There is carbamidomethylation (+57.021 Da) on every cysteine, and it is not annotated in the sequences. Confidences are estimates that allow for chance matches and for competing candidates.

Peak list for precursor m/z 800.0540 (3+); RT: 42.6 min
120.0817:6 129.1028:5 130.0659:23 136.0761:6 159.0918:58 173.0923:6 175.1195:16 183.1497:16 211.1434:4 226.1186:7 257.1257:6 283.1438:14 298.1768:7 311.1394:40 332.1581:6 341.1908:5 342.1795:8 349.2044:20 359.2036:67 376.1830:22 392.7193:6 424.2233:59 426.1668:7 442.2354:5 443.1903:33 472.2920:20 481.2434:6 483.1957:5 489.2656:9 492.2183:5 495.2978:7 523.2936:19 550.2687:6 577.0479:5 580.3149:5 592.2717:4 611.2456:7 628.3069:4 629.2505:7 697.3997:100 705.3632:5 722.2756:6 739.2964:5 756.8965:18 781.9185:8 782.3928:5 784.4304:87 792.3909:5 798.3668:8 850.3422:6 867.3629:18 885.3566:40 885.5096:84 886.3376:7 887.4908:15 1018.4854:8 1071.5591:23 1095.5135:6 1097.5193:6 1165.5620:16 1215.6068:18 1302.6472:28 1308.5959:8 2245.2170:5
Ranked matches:
1) AEGGQGEQQPLSGSWTSPQLPSR via the M+1 peak - highly likely, 90%
Modified residues: none
Chemical formula: C101H157N31O37
Theoretical neutral mass: 2396.1357 Da
Backbone bonds with an ion: 11 of 22
From protein: 1-phosphatidylinositol 3-phosphate 5-kinase (PIKFYVE, Q9Y2I7)
Residues: 60-82
Marked peaks: y1 +R = 175.1195, y3 +PS = 359.2036, y4 +L = 472.2920, y6 +PQ = 697.3997, y6(2+) = 349.2044, y7 +S = 784.4304, y7(2+) = 392.7193, y9 +WT = 1071.5591, y11 +GS = 1215.6068, y12 +S = 1302.6472, y14(2+) +PL = 756.8965, b5 = 443.1903, b7 +GE = 629.2505, b9 +QQ = 885.3566, b11 +PL = 1095.5135, y3-18 = 341.1908, y3-17 = 342.1795, b5-17 = 426.1668, b7-18 = 611.2456, b8-18 = 739.2964, b9-18 = 867.3629, b14-18 = 1308.5959, a2 = 173.0923, int PL-28 = 183.1497, int PL = 211.1434, int QP = 226.1186, int QQ = 257.1257, int PLS = 298.1768, int PLSGSW = 628.3069, immonium W = 159.0918

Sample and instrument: Organism of origin: Homo sapiens. Enzymatic digestion was performed using trypsin. Peptide fragmentation: HCD.